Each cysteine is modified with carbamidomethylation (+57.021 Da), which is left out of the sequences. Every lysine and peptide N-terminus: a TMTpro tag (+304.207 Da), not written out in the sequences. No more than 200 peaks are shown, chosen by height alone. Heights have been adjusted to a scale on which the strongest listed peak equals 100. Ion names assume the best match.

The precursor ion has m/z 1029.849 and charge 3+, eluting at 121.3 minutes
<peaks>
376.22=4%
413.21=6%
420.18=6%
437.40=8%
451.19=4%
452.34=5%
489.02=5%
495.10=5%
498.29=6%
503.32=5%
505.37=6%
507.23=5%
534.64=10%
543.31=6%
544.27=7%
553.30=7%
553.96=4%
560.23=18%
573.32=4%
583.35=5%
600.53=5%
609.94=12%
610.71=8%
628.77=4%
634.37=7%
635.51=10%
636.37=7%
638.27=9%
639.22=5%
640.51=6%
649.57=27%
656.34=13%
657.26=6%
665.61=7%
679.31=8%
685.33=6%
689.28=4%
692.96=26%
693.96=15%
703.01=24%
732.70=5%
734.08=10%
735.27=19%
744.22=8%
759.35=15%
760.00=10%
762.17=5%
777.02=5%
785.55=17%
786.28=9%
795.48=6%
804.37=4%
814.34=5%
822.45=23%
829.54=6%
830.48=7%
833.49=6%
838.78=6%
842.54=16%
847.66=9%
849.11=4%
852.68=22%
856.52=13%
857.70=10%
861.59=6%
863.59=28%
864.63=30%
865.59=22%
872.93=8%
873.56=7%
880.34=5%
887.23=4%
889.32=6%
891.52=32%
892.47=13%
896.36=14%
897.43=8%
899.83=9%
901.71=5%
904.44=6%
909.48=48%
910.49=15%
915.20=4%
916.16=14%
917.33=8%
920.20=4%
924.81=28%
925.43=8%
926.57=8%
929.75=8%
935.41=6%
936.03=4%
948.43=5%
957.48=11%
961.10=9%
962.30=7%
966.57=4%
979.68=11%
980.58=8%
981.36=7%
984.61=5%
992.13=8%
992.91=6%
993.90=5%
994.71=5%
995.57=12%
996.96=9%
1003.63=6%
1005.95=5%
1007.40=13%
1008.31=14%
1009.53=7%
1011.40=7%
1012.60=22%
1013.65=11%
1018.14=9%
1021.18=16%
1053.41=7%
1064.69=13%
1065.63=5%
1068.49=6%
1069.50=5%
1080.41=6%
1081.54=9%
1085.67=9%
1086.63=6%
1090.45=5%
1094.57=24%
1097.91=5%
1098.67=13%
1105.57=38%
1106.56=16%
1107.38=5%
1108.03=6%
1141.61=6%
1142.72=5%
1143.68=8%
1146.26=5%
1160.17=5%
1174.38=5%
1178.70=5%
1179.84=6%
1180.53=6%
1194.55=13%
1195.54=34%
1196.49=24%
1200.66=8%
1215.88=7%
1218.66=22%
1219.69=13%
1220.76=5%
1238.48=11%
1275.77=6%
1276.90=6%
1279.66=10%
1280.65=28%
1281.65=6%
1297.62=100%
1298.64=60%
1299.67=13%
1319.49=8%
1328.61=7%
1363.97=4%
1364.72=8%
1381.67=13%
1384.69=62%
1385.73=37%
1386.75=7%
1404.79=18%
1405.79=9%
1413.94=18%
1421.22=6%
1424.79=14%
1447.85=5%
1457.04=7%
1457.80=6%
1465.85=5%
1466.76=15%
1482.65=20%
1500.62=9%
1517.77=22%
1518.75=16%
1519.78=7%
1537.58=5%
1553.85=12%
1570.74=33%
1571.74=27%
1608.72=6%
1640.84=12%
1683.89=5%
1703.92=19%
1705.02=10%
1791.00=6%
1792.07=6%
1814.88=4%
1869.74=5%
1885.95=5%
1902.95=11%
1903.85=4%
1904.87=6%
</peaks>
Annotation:
* 498.29 = y4
* 656.34 = y6 +AS
* 856.52 = y8 +AE
* 957.48 = y9 +T
* 1085.67 = y10 +Q
* 1297.62 = y12 +PD
* 1384.69 = y13 +S
* 692.96 = y13^2+
* 1570.74 = y14 +W
* 1683.89 = y15 +L
* 842.54 = y15^2+
* 992.13 = y18^2+ +IGE
* 376.22 = b1 +A
* 505.37 = b2 +E
* 634.37 = b3 +E
* 735.27 = b4 +T
* 822.45 = b5 +S
* 909.48 = b6 +S
* 1105.57 = b8 +PV
* 1218.66 = b9 +I
* 1275.77 = b10 +G
* 1517.77 = b12 +EL
* 1703.92 = b13 +W
* 852.68 = b13^2+
* 1791.00 = b14 +S
* 1413.94 = b24^2+
* 1068.49 = y10-NH3
* 926.57 = y17-H2O^2+
* 804.37 = b5-H2O
* 891.52 = b6-H2O
* 1404.79 = b11 or b24-H2O^2+
* 657.26 = y6 isotope
* 892.47 = b6-H2O isotope
* 910.49 = b6 isotope
* 1069.50 = y10-NH3 isotope
* 1086.63 = y10 isotope
* 1106.56 = b8 isotope
* 1219.69 = b9 isotope
* 1298.64 = y12 isotope
* 1385.73 = y13 isotope
* 1518.75 = b12 isotope
* 1571.74 = y14 isotope
* 1705.02 = b13 isotope
* 1792.07 = b14 isotope
Proposed sequence: AEETSSPVIGELWSPDQTAEASHVSR
Probability correct: 99%
Also possible: nothing close
Molecular formula: C126[13C]7H208N34[15N]2O48
Backbone bonds with an ion: 19 of 25
Source protein: Ankyrin repeat and LEM domain-containing protein 2 (ANKLE2, Q86XL3)
Location: 483-508
Residues whose order the peaks leave open: P7-V8, P15-D16, A19-E20, A21-S22, H23-V24, S25-R26

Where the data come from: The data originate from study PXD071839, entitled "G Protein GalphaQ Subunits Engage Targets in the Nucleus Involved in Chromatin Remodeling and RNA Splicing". Sample from Homo sapiens. Digestion of the proteins employed trypsin. Mass spectrometer: Orbitrap Fusion. Fragmentation method: CID. Expect fragment mass errors of up to 0.5 m/z.